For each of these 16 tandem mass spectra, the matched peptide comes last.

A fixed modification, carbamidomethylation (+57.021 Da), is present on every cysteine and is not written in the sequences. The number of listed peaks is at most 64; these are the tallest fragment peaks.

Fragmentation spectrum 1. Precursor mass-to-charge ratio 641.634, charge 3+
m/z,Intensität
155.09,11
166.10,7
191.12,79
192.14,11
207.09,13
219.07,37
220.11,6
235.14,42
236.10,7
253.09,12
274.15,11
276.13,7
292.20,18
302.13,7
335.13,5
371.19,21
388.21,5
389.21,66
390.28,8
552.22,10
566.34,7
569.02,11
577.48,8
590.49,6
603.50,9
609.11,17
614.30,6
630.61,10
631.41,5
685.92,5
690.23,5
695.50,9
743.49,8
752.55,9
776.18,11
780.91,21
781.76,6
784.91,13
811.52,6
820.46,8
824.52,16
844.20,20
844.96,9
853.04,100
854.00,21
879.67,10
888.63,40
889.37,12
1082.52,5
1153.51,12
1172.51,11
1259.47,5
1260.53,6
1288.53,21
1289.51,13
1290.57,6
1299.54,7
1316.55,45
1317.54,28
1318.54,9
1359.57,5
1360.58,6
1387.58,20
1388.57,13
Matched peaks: y1 (155.09) | a2 (191.12) | b2 (219.07) | y2-H2O (274.15) | b3 (276.13) | y2 (292.20) | a4 (335.13) | y3-H2O (371.19) | y3 (389.21) | y3 isotope (390.28) | y4 (552.22) | y9++ (566.34) | y15+++ (569.02) | b16+++ (590.49) | y10++ (630.61) | y11++ (695.50) | y12-H2O++ (743.49) | y12++ (752.55) | y13++ (780.91) | y14++ (824.52) | y15++ (853.04) | y16++ (888.63) | y10 (1260.53)
Proposed peptide: FAGSGNEENR[Label:13C(6)15N(4)]NNAYPHK[Label:13C(6)15N(2)]
Confidence: 0.99
Bond coverage: 12 of 16
Order not fixed by the main ion series: N9-A13

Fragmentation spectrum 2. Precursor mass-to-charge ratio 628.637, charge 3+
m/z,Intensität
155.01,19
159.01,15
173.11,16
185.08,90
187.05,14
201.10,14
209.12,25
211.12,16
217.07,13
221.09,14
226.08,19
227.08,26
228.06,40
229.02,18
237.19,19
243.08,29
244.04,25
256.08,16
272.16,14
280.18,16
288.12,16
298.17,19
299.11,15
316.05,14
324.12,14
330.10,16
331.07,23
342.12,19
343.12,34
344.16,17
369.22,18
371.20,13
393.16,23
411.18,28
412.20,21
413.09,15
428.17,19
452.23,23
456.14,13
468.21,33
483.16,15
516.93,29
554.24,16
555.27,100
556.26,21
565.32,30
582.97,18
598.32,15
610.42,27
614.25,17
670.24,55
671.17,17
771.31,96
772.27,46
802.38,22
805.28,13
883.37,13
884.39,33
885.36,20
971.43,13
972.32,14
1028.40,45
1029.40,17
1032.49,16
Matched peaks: y1 (185.08) | b2 (228.06) | b3 (343.12) | y3-H2O (393.16) | y3 (411.18) | b4 (456.14) | y4 (468.21) | y5 (555.27) | y5 isotope (556.26) | b6 (614.25) | y6 (670.24) | y6 isotope (671.17) | y7 (771.31) | y7 isotope (772.27) | y8 (884.39) | y8 isotope (885.36) | y9 (971.43) | y10 (1028.40) | y10 isotope (1029.40)
Proposed peptide: VQDLSAGGQGSLTDSGPER[Label:13C(6)15N(4)]
Confidence: 0.99
Bond coverage: 13 of 18
Order not fixed by the main ion series: V1-Q2, S5-A6, G7-Q9, P17-E18

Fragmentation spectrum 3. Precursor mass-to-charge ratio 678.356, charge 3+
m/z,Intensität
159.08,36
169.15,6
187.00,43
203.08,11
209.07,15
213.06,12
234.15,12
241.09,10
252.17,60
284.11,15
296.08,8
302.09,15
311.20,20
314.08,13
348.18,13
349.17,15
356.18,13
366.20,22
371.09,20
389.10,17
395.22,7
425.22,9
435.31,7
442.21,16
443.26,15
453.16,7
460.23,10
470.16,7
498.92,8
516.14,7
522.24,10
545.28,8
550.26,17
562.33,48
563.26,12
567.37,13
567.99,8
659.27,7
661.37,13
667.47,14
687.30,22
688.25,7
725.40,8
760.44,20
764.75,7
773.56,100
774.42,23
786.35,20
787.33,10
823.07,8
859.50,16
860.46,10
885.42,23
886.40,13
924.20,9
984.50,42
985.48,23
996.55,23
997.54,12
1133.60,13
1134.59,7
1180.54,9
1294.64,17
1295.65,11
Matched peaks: a2 (159.08) | b2-H2O (169.15) | b2 (187.00) | y2-H2O (234.15) | y2 (252.17) | b3 (302.09) | y3-H2O (348.18) | y3-NH3 (349.17) | y3 (366.20) | b4-H2O (371.09) | b4 (389.10) | b12+++ (425.22) | b5-H2O (470.16) | y9++ (498.92) | y14+++ (516.14) | y5-NH3 (545.28) | y5 (562.33) | y5 isotope (563.26) | y10++ (567.37) | y6 (661.37) | y12++ (667.47) | b13++ (687.30) | y13++ (725.40) | y7 (760.44) | y14++ (773.56) | y15++ (823.07) | y8 (859.50) | y8 isotope (860.46) | y17++ (924.20) | y9 (996.55) | y9 isotope (997.54) | y10 (1133.60) | y10 isotope (1134.59)
Proposed peptide: GEDSVPDTVHHVVVPVNPK[Label:13C(6)15N(2)]
Confidence: 0.99
Bond coverage: 14 of 18
Order not fixed by the main ion series: G1-E2, T8-V9, P15-V16, P18-K19

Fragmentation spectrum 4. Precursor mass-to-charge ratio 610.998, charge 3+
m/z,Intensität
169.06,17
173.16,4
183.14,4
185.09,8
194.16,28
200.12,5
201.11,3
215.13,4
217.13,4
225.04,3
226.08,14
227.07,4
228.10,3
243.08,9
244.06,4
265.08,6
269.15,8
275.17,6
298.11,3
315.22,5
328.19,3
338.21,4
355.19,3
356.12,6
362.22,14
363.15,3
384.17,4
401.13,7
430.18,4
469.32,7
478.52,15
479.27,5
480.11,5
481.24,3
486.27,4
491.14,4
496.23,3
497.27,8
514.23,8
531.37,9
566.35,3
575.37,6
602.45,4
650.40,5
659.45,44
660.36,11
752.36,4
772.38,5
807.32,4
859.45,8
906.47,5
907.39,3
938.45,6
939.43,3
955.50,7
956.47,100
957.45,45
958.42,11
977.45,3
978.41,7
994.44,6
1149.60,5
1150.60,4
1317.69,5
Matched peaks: y1 (185.09) | b3-H2O (269.15) | b4 (401.13) | y4 (430.18) | y9++ or b10-NH3++ (478.52) | b5-H2O (496.23) | b5-NH3 (497.27) | b5 (514.23) | y5 (531.37) | y11++ (575.37) | y13++ or y6 (659.45) | y7 (772.38) | y8 (859.45) | y9-H2O (938.45) | b10-NH3 (955.50) | y9 (956.47) | y9 isotope (957.45) | y11 (1149.60) | y11 isotope (1150.60) | y13 (1317.69)
Proposed peptide: GTQNIPAGK[Label:13C(6)15N(2)]PSLQTSSAR[Label:13C(6)15N(4)]
Confidence: 0.99
Bond coverage: 9 of 17
Order not fixed by the main ion series: G1-N4, P6-A7, G8-K9, L12-Q13, S15-A17

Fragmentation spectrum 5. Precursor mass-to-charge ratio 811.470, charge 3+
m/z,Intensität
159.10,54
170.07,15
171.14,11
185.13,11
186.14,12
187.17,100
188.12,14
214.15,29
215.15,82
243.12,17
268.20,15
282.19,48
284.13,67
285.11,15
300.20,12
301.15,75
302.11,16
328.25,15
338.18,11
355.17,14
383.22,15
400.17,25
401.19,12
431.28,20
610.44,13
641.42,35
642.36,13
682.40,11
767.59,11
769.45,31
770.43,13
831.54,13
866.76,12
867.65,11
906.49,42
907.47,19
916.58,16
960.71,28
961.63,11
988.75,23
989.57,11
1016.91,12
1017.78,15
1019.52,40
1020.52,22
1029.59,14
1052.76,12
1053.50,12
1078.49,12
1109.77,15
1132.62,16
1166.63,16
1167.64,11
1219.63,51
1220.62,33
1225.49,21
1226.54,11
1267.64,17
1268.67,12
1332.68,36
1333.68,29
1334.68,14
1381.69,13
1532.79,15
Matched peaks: immonium W (159.10) | y2 (268.20) | b2-NH3 (284.13) | b2 (301.15) | b3-NH3 (383.22) | b3 (400.17) | y3 (431.28) | y5 (641.42) | y5 isotope (642.36) | y6 (769.45) | y6 isotope (770.43) | y17++ (960.71) | y8 (1029.59) | y9 (1166.63) | y9 isotope (1167.64) | y10 (1267.64) | y10 isotope (1268.67) | b14-H2O (1532.79)
Proposed peptide: WNVLGLQGALLTHFLQPIYLK[Label:13C(6)15N(2)]
Confidence: 0.99
Bond coverage: 10 of 20
Order not fixed by the main ion series: W1-N2, G5-L11, F14-L15, P17-I18, L20-K21

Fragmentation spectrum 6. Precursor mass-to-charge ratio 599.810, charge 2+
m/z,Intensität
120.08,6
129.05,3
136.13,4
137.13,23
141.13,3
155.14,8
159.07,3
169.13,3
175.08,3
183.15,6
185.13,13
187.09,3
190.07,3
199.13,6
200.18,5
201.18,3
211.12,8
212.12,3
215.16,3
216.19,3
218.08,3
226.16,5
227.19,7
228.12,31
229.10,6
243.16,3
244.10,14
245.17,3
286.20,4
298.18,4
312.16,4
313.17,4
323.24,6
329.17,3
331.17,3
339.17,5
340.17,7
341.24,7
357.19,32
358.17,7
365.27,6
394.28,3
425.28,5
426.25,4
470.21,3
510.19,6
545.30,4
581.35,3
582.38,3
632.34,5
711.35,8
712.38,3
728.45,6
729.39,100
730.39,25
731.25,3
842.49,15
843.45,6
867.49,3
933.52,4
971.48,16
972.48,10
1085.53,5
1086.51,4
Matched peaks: y1 (185.13) | b2-NH3 (211.12) | b2 (228.12) | y2 (313.17) | a3 (329.17) | b3-H2O (339.17) | b3-NH3 (340.17) | b3 (357.19) | b3 isotope (358.17) | b4 (470.21) | y4 (545.30) | y5 (632.34) | y6-H2O (711.35) | y6 (729.39) | y6 isotope (730.39) | y7 (842.49) | y7 isotope (843.45) | y8 (971.48) | y8 isotope (972.48) | y9 (1085.53) | y9 isotope (1086.51)
Proposed peptide: INELPSTMQR[Label:13C(6)15N(4)]
Confidence: 0.99
Bond coverage: 8 of 9
Order not fixed by the main ion series: T7-M8

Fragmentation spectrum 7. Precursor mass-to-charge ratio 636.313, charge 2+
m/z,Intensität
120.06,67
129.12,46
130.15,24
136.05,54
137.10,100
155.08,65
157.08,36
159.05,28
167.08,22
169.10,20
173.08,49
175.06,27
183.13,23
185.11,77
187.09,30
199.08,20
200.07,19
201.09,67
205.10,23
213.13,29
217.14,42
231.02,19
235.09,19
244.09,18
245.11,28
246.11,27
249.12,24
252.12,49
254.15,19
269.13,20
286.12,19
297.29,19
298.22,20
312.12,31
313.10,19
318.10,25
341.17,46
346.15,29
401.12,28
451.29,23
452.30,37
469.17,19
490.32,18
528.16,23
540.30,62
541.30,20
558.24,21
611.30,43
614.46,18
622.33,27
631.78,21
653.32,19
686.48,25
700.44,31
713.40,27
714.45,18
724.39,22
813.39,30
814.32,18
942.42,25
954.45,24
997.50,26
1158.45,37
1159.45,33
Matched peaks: y1-H2O (137.10) | y1 (155.08) | immonium W (159.05) | a2 (173.08) | b2-H2O (183.13) | b2 (201.09) | b3-H2O (312.12) | y2 (341.17) | y3-H2O (451.29) | y3 (469.17) | y4 (540.30) | y4 isotope (541.30) | y5 (653.32) | y6 (813.39) | y6 isotope (814.32) | y7 (942.42) | y9 (1158.45) | y9 isotope (1159.45)
Proposed peptide: ISEECIAQWK[Label:13C(6)15N(2)]
Confidence: 0.99
Bond coverage: 9 of 9
Order not fixed by the main ion series: none

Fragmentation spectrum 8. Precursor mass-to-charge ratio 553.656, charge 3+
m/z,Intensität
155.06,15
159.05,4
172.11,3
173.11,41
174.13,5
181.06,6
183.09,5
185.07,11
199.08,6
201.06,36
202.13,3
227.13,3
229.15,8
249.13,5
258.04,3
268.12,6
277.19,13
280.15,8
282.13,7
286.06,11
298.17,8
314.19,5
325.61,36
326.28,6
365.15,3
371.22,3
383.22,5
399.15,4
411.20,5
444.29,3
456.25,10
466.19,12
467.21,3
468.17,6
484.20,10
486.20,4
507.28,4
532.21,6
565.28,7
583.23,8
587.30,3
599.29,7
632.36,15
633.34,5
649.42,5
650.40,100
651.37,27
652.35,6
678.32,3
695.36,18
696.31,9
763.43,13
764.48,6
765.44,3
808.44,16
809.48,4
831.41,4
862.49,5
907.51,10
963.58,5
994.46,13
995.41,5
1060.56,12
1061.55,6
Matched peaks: a2 (173.11) | b2-H2O (183.09) | y1 (185.07) | b2 (201.06) | y2-H2O (268.12) | y5++ (277.19) | y2 (286.06) | b3 (314.19) | y6++ (325.61) | a4 (383.22) | b4 (411.20) | y4 (456.25) | b5 (468.17) | b6 (599.29) | y6-H2O (632.36) | y6 (650.40) | y6 isotope (651.37) | y7 (763.43) | y7 isotope (764.48) | y8 (862.49) | y9 (963.58) | y10 (1060.56) | y10 isotope (1061.55)
Proposed peptide: TVIPGMPTVIPPGLTR[Label:13C(6)15N(4)]
Confidence: 0.99
Bond coverage: 13 of 15
Order not fixed by the main ion series: T1-V2, G13-L14

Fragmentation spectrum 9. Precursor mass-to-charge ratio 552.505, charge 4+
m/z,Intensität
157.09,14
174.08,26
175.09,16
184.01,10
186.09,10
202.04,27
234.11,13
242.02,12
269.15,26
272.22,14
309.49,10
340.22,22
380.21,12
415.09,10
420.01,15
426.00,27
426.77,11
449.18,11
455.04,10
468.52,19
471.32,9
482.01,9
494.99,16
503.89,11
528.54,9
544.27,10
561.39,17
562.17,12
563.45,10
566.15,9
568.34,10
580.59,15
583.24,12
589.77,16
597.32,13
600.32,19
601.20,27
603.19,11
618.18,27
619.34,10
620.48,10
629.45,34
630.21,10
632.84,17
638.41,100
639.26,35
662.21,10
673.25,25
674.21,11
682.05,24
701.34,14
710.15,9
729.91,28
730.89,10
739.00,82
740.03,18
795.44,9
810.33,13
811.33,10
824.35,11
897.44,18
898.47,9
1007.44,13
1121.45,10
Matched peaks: a2 (174.08) | b2 (202.04) | b3-NH3 (242.02) | y2 (269.15) | y3 (340.22) | y4 (471.32) | y10++ or b6 (561.39) | y11++ (589.77) | b7-NH3 (601.20) | b7 (618.18) | b7 isotope (619.34) | y12-H2O++ (629.45) | y12++ (638.41) | y6 (673.25) | y6 isotope (674.21) | y13++ (682.05) | y15++ (739.00) | y16++ (795.44) | y7 (810.33) | y17++ (824.35) | y8 (897.44) | y8 isotope (898.47) | y10 (1121.45)
Proposed peptide: NSGSSQGLGGSPGSHSHTTMANK[Label:13C(6)15N(2)]
Confidence: 0.99
Bond coverage: 14 of 22
Order not fixed by the main ion series: N1-S2, G3-Q6, S14-H15, N22-K23

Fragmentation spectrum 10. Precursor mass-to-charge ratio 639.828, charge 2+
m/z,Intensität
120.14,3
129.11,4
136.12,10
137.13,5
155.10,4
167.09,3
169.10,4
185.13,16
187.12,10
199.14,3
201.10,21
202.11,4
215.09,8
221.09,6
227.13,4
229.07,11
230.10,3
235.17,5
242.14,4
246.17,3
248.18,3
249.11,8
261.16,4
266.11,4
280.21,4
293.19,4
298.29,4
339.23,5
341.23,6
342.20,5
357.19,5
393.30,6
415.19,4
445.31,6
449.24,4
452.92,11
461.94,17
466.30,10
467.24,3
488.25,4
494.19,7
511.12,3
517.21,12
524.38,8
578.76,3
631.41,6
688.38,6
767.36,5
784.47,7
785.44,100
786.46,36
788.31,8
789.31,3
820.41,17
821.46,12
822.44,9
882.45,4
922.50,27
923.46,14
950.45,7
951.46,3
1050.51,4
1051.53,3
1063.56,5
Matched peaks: immonium F (120.14) | y1-H2O (167.09) | y1 (185.13) | a2 (201.10) | b2 (229.07) | y2-H2O (280.21) | y2 (298.29) | b3-H2O (339.23) | b3 (357.19) | y6++ (393.30) | y3 (445.31) | y7-H2O++ (452.92) | y7++ (461.94) | a4 (466.30) | b4 (494.19) | y6-H2O (767.36) | y6 (785.44) | y6 isotope (786.46) | y7 (922.50) | y7 isotope (923.46) | y8 (1050.51) | y8 isotope (1051.53)
Proposed peptide: DLQHPNEFIR[Label:13C(6)15N(4)]
Confidence: 0.99
Bond coverage: 6 of 9
Order not fixed by the main ion series: D1-L2, P5-E7

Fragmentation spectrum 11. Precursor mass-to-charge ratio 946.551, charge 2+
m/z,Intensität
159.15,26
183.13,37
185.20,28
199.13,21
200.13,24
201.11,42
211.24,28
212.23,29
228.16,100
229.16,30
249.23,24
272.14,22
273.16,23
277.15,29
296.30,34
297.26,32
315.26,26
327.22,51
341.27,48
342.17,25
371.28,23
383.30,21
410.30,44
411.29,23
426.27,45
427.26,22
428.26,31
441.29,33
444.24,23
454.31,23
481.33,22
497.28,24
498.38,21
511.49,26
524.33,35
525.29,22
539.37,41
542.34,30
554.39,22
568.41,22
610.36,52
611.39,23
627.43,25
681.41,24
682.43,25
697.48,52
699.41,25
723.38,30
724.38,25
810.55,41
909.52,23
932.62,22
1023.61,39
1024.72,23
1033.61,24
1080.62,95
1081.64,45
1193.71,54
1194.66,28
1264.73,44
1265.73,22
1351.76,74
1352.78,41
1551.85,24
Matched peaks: a2 (200.13) | b2-NH3 (211.24) | y2 (212.23) | b2 (228.16) | y3 (327.22) | b3 (341.27) | b4-H2O (410.30) | y4 (426.27) | b4 (428.26) | b5-NH3 (524.33) | y5 (539.37) | y6 (610.36) | b7-H2O (681.41) | b7-NH3 (682.43) | y7 (697.48) | b7 (699.41) | y8 (810.55) | y9 (909.52) | y10 (1023.61) | y10 isotope (1024.72) | y11 (1080.62) | y11 isotope (1081.64) | y12 (1193.71) | y12 isotope (1194.66) | y13 (1264.73) | y14 (1351.76) | y14 isotope (1352.78) | y16 (1551.85)
Proposed peptide: INLSLSALGNVISALVDGK[Label:13C(6)15N(2)]
Confidence: 0.99
Bond coverage: 16 of 18
Order not fixed by the main ion series: I1-N2, G18-K19

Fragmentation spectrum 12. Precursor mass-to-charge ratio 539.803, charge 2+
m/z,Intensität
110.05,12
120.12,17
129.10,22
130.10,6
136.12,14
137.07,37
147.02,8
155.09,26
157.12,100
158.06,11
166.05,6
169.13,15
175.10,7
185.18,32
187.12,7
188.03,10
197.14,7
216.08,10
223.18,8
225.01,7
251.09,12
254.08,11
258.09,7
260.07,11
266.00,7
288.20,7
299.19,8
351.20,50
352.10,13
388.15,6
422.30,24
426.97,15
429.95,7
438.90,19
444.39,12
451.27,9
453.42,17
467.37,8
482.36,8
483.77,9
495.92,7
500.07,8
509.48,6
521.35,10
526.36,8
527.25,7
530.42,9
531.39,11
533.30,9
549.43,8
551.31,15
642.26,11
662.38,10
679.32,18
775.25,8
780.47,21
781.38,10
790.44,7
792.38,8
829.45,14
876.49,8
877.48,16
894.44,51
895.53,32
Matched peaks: y1-H2O (137.07) | y1 (155.09) | a2 (157.12) | b2 (185.18) | y2 (254.08) | b3 (299.19) | y3 (351.20) | y3 isotope (352.10) | y4 (422.30) | y5-H2O (533.30) | y5 (551.31) | y6-NH3 (662.38) | y6 (679.32) | y7 (780.47) | y7 isotope (781.38) | y8-H2O (876.49) | y8 (894.44) | y8 isotope (895.53)
Proposed peptide: AINTQEAPVK[Label:13C(6)15N(2)]
Confidence: 0.99
Bond coverage: 8 of 9
Order not fixed by the main ion series: A1-I2

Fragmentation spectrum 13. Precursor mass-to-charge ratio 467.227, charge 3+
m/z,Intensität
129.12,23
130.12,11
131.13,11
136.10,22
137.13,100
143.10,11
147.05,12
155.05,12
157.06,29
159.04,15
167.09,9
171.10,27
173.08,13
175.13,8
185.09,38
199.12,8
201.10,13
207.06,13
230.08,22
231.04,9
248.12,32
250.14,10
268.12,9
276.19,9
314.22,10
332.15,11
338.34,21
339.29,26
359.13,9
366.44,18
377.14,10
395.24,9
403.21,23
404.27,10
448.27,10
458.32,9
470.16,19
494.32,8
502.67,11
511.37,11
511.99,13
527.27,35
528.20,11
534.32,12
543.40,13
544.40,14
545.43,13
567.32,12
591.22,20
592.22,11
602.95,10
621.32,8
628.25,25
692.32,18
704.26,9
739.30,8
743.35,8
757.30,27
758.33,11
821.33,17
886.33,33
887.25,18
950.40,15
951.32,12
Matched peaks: a2 (157.06) | b2-H2O or y1-H2O (167.09) | y1 or b2 (185.09) | b3 or y2-H2O (314.22) | y2 (332.15) | y3 (403.21) | y4 (534.32) | y5 (591.22) | y6 (692.32) | y7 (821.33) | y8 (950.40)
Proposed peptide: LAEK[Label:13C(6)15N(2)]EETGMAM[Oxidation]R[Label:13C(6)15N(4)]
Confidence: 0.95
Bond coverage: 7 of 11
Order not fixed by the main ion series: L1-K4, M11-R12

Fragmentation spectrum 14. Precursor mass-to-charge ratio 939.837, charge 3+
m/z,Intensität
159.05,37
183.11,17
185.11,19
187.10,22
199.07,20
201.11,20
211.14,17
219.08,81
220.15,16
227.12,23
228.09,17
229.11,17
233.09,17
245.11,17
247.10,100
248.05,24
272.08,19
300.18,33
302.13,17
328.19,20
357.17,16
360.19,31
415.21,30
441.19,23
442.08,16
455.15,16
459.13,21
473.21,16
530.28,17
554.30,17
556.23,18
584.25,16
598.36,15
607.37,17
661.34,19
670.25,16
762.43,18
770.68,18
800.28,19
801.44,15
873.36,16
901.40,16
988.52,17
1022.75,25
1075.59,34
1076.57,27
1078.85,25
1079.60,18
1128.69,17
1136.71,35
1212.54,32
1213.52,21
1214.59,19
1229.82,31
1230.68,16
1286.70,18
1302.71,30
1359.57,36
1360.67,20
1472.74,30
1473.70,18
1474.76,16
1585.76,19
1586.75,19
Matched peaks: immonium W (159.05) | a2 (219.08) | b2-H2O (229.11) | b2 (247.10) | b3 (360.19) | y6 or b5 (661.34) | y7 (762.43) | y9 (988.52) | y18++ (1022.75) | y10 (1075.59) | y10 isotope (1076.57) | y19++ or b18++ (1078.85) | y20++ (1136.71) | y11 (1212.54) | y11 isotope (1213.52) | y21++ (1229.82) | y12 or y23++ (1359.57) | y13 (1472.74) | y13 isotope (1473.70) | y14 (1585.76) | y14 isotope (1586.75)
Proposed peptide: VFLWDLDETIIIFHSLLTGSYAQK[Label:13C(6)15N(2)]
Confidence: 0.99
Bond coverage: 10 of 23
Order not fixed by the main ion series: V1-F2, D5-L6, D7-I10, I12-F13, T18-K24

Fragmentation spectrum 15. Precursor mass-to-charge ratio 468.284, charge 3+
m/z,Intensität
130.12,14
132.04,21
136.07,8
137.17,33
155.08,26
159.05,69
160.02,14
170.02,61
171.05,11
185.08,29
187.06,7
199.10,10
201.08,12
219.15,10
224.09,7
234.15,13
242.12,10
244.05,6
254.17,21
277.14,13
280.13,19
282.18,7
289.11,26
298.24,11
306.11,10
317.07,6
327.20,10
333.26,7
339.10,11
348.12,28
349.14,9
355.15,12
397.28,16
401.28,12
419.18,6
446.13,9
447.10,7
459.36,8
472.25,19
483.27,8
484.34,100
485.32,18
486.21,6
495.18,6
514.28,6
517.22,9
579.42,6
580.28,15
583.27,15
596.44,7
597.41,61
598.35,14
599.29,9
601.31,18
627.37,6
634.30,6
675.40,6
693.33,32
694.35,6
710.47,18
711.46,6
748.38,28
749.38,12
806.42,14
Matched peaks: b3++ (170.02) | y1 (185.08) | y3++ (199.10) | b2 (224.09) | y2 (298.24) | b3 (339.10) | y3 (397.28) | b4-NH3 (419.18) | y4 (484.34) | y4 isotope (485.32) | y5-H2O (579.42) | b6 (580.28) | y5 (597.41) | y5 isotope (598.35) | b7-H2O (675.40) | b7 (693.33) | b7 isotope (694.35) | y6 (710.47) | y6 isotope (711.46) | b8 (806.42)
Proposed peptide: SK[Label:13C(6)15N(2)]DPSGLLISVIR[Label:13C(6)15N(4)]
Confidence: 0.99
Bond coverage: 9 of 12
Order not fixed by the main ion series: S1-K2, P4-G6

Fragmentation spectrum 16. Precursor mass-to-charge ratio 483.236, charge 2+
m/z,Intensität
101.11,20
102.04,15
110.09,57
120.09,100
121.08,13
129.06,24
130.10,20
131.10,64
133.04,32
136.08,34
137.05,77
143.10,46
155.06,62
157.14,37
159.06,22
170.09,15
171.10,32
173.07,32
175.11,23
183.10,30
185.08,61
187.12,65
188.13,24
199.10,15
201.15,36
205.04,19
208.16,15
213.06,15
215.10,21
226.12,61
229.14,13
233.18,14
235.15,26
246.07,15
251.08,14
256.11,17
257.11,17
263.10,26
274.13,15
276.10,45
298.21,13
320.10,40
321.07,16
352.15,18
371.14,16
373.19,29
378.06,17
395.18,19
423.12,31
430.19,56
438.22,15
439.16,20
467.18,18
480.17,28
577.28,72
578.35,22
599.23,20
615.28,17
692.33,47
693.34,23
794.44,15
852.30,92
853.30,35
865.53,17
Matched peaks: immonium F (120.09) | y1-H2O (137.05) | y1 (155.06) | y2-H2O (208.16) | y2 (226.12) | a2 (246.07) | b2-H2O (256.11) | b2 (274.13) | b3-H2O (371.14) | y3 (373.19) | y4 (430.19) | y5 (577.28) | y5 isotope (578.35) | y6 (692.33) | y6 isotope (693.34) | y7 (852.30) | y7 isotope (853.30)
Proposed peptide: ICDFGFAK[Label:13C(6)15N(2)]
Confidence: 0.99
Bond coverage: 7 of 7
Order not fixed by the main ion series: none

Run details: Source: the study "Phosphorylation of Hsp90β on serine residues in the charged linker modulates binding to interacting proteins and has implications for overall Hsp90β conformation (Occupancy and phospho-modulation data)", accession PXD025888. Sampled organism(s): Homo sapiens. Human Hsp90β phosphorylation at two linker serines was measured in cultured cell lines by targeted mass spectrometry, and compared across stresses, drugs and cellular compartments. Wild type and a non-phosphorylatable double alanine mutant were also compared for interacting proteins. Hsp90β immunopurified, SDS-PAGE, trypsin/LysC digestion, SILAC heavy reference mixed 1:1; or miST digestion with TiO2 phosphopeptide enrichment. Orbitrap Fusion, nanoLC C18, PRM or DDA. Spectrometer: Orbitrap Fusion. Expect fragment mass errors of up to 0.5 m/z.